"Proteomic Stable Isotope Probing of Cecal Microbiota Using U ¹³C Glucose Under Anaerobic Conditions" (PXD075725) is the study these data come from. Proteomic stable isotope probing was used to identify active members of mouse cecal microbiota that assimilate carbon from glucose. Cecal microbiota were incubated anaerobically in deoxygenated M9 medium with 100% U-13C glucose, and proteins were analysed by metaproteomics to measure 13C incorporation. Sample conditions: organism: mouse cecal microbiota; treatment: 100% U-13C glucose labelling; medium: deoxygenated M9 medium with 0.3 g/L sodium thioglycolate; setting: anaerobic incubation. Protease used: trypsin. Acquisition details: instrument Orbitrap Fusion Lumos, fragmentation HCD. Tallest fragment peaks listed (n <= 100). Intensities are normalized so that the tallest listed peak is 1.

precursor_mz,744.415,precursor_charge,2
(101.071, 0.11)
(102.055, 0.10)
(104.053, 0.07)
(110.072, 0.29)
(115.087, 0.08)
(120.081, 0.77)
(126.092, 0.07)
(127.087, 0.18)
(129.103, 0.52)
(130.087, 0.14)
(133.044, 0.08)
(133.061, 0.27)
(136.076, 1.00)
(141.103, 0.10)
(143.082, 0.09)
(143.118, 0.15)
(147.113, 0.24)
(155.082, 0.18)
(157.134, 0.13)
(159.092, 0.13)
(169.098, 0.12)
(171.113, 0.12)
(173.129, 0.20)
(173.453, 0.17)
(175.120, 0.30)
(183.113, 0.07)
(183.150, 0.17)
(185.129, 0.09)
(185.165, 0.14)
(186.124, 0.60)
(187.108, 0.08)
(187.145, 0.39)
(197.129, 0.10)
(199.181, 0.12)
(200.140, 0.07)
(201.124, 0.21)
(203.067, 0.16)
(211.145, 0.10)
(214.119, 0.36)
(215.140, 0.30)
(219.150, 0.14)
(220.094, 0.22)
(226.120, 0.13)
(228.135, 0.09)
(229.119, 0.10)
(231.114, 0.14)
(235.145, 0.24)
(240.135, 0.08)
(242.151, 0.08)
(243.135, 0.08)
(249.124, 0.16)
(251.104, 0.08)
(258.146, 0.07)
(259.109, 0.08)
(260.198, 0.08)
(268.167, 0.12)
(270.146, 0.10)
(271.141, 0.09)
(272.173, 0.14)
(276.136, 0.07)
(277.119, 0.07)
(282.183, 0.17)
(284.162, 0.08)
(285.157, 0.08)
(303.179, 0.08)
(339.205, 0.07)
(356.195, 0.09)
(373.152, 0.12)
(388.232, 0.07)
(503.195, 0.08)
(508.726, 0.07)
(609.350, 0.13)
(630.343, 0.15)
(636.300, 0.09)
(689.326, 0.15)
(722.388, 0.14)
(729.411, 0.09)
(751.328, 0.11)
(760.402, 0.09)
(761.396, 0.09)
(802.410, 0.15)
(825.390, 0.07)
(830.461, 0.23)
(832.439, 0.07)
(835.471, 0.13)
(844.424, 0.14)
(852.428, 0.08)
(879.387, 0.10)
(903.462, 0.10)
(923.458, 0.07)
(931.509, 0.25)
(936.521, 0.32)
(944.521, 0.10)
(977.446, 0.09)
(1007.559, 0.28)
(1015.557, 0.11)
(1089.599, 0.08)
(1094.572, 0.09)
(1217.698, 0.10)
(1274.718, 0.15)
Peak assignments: 129.103 [y1-18], 130.087 [y1-17], 136.076 [imm Y], 147.113 [y1], 186.124 [a2], 214.119 [b2], 260.198 [y2], 268.167 [int GPL], 271.141 [b3], 282.183 [int PLA], 339.205 [int GPLA], 609.350 [y11^2+], 722.388 [y6], 835.471 [y7], 936.521 [y8], 1007.559 [y9], 1217.698 [y11], 1274.718 [y12]
Putative IDs:
1) NVGPLATLNANYIK, high
PTMs: none
Theoretical neutral mass: 1486.8144 Da
Cleavages seen: 8 of 13
Neutral mass: 1486.815 Da